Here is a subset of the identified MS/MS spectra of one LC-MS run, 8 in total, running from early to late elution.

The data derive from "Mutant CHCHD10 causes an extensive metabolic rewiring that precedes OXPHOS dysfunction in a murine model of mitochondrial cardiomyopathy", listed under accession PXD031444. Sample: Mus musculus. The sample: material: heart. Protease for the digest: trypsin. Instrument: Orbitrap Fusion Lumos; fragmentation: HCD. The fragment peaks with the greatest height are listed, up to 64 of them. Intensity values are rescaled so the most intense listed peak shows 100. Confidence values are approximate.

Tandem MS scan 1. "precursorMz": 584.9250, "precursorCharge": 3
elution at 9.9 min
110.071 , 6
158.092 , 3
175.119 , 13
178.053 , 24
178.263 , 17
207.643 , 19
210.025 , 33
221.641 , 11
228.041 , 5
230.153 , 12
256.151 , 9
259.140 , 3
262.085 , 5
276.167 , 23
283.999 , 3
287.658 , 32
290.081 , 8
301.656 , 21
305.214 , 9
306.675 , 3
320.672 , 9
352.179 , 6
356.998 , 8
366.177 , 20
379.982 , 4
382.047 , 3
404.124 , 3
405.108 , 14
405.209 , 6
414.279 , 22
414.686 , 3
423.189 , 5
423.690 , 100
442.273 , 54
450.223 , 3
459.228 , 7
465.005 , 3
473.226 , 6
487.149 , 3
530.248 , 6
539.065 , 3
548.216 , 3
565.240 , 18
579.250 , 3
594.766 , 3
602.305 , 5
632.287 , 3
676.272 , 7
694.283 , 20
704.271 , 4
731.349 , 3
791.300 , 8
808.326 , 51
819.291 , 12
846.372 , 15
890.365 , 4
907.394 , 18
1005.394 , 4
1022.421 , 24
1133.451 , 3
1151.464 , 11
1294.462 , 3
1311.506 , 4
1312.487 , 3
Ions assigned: {"imm(H)": 110.071, "y1-NH3": 158.092, "y1": 175.119, "b1 2+": 221.641, "y2-NH3": 259.140, "internal C[+57.0215]E-CO": 262.085, "y2": 276.167, "internal C[+57.0215]E": 290.081, "b2 2+": 301.656, "tag ion": 305.214, "b3 2+": 366.177, "internal NEC[+57.0215]": 404.124, "internal C[+57.0215]ED": 405.108, "y3": 405.209, "a1": 414.279, "b4-H2O 2+": 414.686, "b4 2+": 423.690, "b1": 442.273, "b5 2+": 473.226, "b6 2+": 530.248, "y4-NH3": 548.216, "y4": 565.240, "precursor-NH3 3+": 579.250, "b7 2+": 594.766, "b2": 602.305, "y5-H2O": 676.272, "y5": 694.283, "b3": 731.349, "y6-NH3": 791.300, "y6": 808.326, "b4": 846.372, "y7-NH3": 890.365, "y7": 907.394, "y8-NH3": 1005.394, "y8": 1022.421, "y9-H2O": 1133.451, "y9": 1151.464, "y10-NH3": 1294.462, "y10": 1311.506}
Sequence: [+304.2071]-HC[+57.0215]EDVNEC[+57.0215]ETR
Assignment confidence: high
Lower-ranked matches: none found
PTMs: a TMTpro tag on the N-terminus, carbamidomethylation on C2 and carbamidomethylation on C8
Cleavages seen: 10 of 10
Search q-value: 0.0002
Protein match: Fibulin-2 (Fbln2, P37889)
Position in protein: 977-987
Order not fixed by the main ion series: none

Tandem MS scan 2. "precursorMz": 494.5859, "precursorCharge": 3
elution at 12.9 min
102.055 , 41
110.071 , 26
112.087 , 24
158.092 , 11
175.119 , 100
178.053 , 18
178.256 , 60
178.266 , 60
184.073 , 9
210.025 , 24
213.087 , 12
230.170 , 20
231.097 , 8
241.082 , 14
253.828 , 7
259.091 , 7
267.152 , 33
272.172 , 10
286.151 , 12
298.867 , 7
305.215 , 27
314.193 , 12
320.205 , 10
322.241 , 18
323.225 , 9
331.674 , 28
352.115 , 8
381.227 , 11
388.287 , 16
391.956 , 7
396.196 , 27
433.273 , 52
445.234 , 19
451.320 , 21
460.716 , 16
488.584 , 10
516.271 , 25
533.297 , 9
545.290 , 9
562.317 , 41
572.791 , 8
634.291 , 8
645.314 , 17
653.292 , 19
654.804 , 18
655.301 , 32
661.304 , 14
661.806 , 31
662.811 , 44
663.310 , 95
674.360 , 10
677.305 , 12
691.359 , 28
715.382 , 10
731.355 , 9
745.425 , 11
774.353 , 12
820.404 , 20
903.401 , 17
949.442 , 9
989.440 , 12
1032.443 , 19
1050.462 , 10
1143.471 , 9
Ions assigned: {"imm(E)": 102.055, "imm(R-NH3)": 112.087, "y1-NH3": 158.092, "y1": 175.119, "y4 2+": 267.152, "tag ion": 305.215, "y2-NH3": 314.193, "y5 2+": 331.674, "y6 2+": 396.196, "b1": 433.273, "y3-NH3": 445.234, "y7 2+": 460.716, "precursor-H2O 3+": 488.584, "y4-NH3": 516.271, "y4": 533.297, "b2-NH3": 545.290, "b2": 562.317, "y5-NH3": 645.314, "b3": 691.359, "y6-NH3": 774.353, "b4": 820.404, "y7-NH3": 903.401, "b5": 949.442, "y8-NH3": 1032.443}
Sequence: [+304.2071]-QEEEEAMRR
Assignment confidence: high
Lower-ranked matches: none found
PTMs: a TMTpro tag on the N-terminus
Cleavages seen: 6 of 8
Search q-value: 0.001
Protein match: YTH domain-containing family protein 3 (Ythdf3, Q8BYK6)
Position in protein: 570-578
Order not fixed by the main ion series: A6-R8

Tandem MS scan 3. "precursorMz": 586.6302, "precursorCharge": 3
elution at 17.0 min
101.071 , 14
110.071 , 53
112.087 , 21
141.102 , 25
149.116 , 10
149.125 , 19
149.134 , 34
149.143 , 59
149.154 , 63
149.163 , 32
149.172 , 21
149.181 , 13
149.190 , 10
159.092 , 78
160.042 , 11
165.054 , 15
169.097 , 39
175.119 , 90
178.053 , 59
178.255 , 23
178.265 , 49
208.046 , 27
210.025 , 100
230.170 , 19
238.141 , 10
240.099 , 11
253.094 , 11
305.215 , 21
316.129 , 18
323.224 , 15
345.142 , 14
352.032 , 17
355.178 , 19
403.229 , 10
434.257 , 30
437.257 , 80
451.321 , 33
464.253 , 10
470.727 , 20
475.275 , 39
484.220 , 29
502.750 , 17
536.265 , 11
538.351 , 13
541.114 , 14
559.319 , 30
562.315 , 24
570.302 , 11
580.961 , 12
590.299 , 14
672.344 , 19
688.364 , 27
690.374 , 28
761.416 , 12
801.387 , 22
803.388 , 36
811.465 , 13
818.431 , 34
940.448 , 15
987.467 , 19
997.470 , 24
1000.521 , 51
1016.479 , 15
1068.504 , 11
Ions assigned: {"imm(Q)": 101.071, "imm(H)": 110.071, "imm(R-NH3)": 112.087, "y1": 175.119, "tag ion": 305.215, "y3": 403.229, "b1": 434.257, "y8 2+": 470.727, "y5": 559.319, "b2": 562.315, "y6": 688.364, "b3": 690.374, "b4": 761.416, "y7": 803.388, "b5": 818.431, "y8": 940.448, "y9": 997.470, "y10": 1068.504}
Sequence: [+304.2071]-EQQAGHDEGVLDR
Assignment confidence: high
Lower-ranked matches: none found
PTMs: a TMTpro tag on the N-terminus
Cleavages seen: 10 of 12
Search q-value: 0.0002
Protein match: Bone morphogenetic protein receptor type-2 (Bmpr2, O35607)
Position in protein: 874-886
Order not fixed by the main ion series: G9-V10, L11-D12

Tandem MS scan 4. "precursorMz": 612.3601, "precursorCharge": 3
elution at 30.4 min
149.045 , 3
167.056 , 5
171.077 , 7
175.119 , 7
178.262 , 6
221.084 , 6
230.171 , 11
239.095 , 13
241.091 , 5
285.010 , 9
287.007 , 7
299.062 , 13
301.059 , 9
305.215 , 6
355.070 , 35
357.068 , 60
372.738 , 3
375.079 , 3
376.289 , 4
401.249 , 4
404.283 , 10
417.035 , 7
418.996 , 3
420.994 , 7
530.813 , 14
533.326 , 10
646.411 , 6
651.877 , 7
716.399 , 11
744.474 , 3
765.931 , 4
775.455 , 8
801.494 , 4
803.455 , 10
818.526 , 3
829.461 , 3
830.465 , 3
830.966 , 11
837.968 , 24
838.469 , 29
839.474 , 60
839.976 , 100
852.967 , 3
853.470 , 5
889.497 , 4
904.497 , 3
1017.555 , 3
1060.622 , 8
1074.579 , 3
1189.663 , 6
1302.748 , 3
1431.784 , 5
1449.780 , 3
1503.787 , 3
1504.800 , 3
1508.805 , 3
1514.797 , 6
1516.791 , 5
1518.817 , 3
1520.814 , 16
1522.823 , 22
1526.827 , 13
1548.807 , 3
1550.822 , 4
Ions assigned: {"y1": 175.119, "tag ion": 305.215, "y4-NH3 2+": 372.738, "a1": 376.289, "y5-NH3 2+": 401.249, "b1": 404.283, "y8 2+": 530.813, "b2": 533.326, "b3": 646.411, "y10 2+": 651.877, "y11 2+": 716.399, "y4-NH3": 744.474, "b4": 775.455, "y5-NH3": 801.494, "y5": 818.526, "b6": 889.497, "b7": 1017.555, "y8": 1060.622, "b8": 1074.579, "y9": 1189.663, "y10": 1302.748, "y11": 1431.784}
Sequence: [+304.2071]-VELEGGQGPGK[+304.2071]R
Assignment confidence: high
Lower-ranked matches: none found
PTMs: a TMTpro tag on the N-terminus and a TMTpro tag on K11
Cleavages seen: 8 of 11
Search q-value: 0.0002
Protein match: Integrin alpha-7 (Itga7, Q61738)
Position in protein: 925-936
Order not fixed by the main ion series: P9-K11

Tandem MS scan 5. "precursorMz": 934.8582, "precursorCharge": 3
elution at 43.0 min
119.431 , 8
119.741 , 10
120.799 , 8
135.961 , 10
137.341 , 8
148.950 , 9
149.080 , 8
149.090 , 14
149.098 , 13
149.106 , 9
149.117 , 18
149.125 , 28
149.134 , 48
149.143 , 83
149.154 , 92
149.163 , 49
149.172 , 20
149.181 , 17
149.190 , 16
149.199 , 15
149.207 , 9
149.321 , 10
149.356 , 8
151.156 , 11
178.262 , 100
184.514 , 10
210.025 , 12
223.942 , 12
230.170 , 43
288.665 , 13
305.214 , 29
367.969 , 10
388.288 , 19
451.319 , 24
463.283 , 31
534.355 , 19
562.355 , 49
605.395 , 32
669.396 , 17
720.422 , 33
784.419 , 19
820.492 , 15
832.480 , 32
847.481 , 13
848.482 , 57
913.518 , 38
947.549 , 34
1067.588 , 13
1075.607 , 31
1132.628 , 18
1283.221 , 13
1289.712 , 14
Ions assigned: {"tag ion": 305.214, "y1": 451.319, "b2": 463.283, "a3": 534.355, "b3": 562.355, "y3-CH4SO": 605.395, "y3": 669.396, "b5": 720.422, "y4": 784.419, "b6": 848.482, "precursor-CH4SO 3+": 913.518, "b7": 947.549, "b15 2+": 1067.588, "b8": 1075.607, "b9": 1132.628}
Sequence: [+304.2071]-GTVTGQVQGPEEK[+304.2071]VDAM[+15.9949]K[+304.2071]
Assignment confidence: high
Lower-ranked matches: none found
PTMs: a TMTpro tag on the N-terminus, a TMTpro tag on K13, oxidation on M17 and a TMTpro tag on K18
Cleavages seen: 10 of 17
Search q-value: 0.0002
Protein match: Acylphosphatase-2 (Acyp2, P56375)
Position in protein: 53-70
Order not fixed by the main ion series: G1-T2, T4-G5, P10-V14, A16-M17

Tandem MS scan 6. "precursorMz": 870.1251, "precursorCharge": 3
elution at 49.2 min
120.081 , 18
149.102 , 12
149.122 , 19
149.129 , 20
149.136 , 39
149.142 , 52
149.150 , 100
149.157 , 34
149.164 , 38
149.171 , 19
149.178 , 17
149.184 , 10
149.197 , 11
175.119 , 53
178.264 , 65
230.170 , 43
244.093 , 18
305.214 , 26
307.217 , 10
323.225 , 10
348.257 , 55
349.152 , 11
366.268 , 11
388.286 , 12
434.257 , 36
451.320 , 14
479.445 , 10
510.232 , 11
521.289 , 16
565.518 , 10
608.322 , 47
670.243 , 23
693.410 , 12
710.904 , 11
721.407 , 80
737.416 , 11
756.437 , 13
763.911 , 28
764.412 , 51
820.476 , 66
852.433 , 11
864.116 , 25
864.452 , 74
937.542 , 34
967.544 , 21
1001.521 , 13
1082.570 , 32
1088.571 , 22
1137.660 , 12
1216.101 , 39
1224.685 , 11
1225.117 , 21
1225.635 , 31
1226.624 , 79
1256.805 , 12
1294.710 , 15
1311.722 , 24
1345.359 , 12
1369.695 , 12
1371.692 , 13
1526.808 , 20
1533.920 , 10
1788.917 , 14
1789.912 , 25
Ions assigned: {"imm(F)": 120.081, "y1": 175.119, "tag ion": 305.214, "b1": 434.257, "b2": 521.289, "b3": 608.322, "a4": 693.410, "b4": 721.407, "y11 2+": 763.911, "y11 2+ isotope": 764.412, "b5": 820.476, "precursor-NH3 3+": 864.452, "y5": 937.542, "b6": 967.544, "b7": 1082.570, "y7": 1137.660, "y8": 1224.685, "y9": 1311.722, "y11": 1526.808, "y13": 1788.917, "y13 isotope": 1789.912}
Sequence: [+304.2071]-ESSLVFDSQSSSISNK[+304.2071]ER
Assignment confidence: fairly high
Lower-ranked matches: none found
PTMs: a TMTpro tag on the N-terminus and a TMTpro tag on K16
Cleavages seen: 12 of 17
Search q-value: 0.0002
Protein match: Aminopeptidase N (Anpep, P97449)
Position in protein: 363-380
Order not fixed by the main ion series: S8-Q9, S12-I13, S14-E17

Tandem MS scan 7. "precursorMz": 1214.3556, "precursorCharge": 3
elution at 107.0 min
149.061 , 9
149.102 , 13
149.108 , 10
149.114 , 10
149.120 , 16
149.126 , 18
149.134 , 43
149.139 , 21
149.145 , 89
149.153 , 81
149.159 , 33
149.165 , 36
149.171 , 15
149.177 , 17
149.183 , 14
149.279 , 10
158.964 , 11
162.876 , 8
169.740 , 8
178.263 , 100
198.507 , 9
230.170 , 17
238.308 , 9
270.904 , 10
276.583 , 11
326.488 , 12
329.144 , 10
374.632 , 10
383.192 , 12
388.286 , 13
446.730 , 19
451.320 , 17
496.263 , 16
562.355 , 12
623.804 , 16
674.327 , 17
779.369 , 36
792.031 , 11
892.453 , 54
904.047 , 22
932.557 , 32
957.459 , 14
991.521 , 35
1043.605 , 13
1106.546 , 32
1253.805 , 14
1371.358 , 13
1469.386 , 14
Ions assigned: {"internal GPVE": 383.192, "y1": 451.320, "y2-NH3": 562.355, "b5": 779.369, "b6": 892.453, "y10 2+": 904.047, "y11 2+": 932.557, "b7": 991.521, "b8": 1106.546, "y5": 1253.805}
Sequence: [+304.2071]-GGC[+57.0215]EAIVDTGTSLLVGPVEEVK[+304.2071]ELQK[+304.2071]
Assignment confidence: fairly high
Lower-ranked matches: none found
PTMs: a TMTpro tag on the N-terminus, carbamidomethylation on C3, a TMTpro tag on K22 and a TMTpro tag on K26
Cleavages seen: 8 of 25
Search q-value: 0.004
Order not fixed by the main ion series: G1-A5, T9-V15, P17-V21, K22-Q25

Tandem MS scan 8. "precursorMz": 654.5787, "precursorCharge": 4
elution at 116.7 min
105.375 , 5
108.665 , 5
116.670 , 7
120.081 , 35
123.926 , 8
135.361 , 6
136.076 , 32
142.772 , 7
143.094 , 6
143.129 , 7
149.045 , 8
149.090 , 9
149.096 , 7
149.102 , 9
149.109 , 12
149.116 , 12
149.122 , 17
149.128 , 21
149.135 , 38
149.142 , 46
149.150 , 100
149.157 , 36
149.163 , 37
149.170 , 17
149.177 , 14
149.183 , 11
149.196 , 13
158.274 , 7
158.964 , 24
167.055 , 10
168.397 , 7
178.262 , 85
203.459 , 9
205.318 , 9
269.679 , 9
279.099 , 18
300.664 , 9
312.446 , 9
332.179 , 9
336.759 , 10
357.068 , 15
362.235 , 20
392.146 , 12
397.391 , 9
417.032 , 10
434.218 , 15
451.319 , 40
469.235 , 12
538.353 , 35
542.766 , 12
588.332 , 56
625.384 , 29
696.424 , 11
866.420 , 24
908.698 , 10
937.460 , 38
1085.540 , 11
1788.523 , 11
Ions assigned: {"imm(F)": 120.081, "imm(Y)": 136.076, "y2 2+": 269.679, "b1": 362.235, "internal DEF": 392.146, "y1": 451.319, "y2": 538.353, "b3": 588.332, "y3": 625.384, "y4": 696.424, "b5": 866.420, "b6": 937.460}
Sequence: [+304.2071]-GPEYDAFLDEFMEAASSK[+304.2071]
Assignment confidence: fairly high
Lower-ranked matches: none found
PTMs: a TMTpro tag on the N-terminus and a TMTpro tag on K18
Cleavages seen: 8 of 17
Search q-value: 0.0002
Protein match: NADP-dependent malic enzyme (Me1, P06801)
Position in protein: 218-235
Order not fixed by the main ion series: P2-E3, Y4-D5, F7-A14